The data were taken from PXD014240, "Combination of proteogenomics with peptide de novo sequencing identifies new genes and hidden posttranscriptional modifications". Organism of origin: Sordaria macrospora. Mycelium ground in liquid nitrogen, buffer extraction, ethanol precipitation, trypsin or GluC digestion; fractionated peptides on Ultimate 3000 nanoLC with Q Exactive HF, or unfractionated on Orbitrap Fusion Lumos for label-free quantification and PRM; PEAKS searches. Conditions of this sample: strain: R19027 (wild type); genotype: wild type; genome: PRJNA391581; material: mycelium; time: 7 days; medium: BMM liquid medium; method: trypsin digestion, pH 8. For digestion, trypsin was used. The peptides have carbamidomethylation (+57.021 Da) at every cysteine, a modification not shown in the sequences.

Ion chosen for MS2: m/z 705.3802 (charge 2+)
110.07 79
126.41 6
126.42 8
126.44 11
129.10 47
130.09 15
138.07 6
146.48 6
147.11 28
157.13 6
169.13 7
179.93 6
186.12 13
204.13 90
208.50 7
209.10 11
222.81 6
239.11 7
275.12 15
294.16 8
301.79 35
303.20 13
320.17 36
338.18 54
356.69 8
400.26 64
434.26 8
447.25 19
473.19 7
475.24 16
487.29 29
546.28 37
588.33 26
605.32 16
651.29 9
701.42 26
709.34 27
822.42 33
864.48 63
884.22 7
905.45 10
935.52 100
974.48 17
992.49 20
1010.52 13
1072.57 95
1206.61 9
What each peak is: 147.11 -> y1 +K, 204.13 -> y2 +G, 303.20 -> y3 +V, 400.26 -> y4 +P, 487.29 -> y5 +S, 588.33 -> y6 +T, 701.42 -> y7 +L, 864.48 -> y8 +Y, 935.52 -> y9 +A, 1072.57 -> y10 +H, 605.32 -> y11++ +H, 338.18 -> b3 +VTH, 475.24 -> b4 +H, 546.28 -> b5 +A, 709.34 -> b6 +Y, 822.42 -> b7 +L, 1010.52 -> b9 +TS, 1206.61 -> b11 +PV, 129.10 -> y1-H2O, 130.09 -> y1-NH3, 186.12 -> y2-H2O, 320.17 -> b3-H2O, 905.45 -> b8-H2O, 992.49 -> b9-H2O, 447.25 -> a4, 209.10 -> internal HA, 239.11 -> internal TH, 275.12 -> internal HH, 110.07 -> Imm-H
Rank 1: VTHHAYLTSPVGK 99%
Formula: C64H100N18O18
Calculated monoisotopic mass: 1408.7463 Da
Mass error: -0.3 ppm
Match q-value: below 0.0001
Protein's organism: Sordaria macrospora
Neutral mass: 1408.746 Da
Stretches of unproven order: V1-T2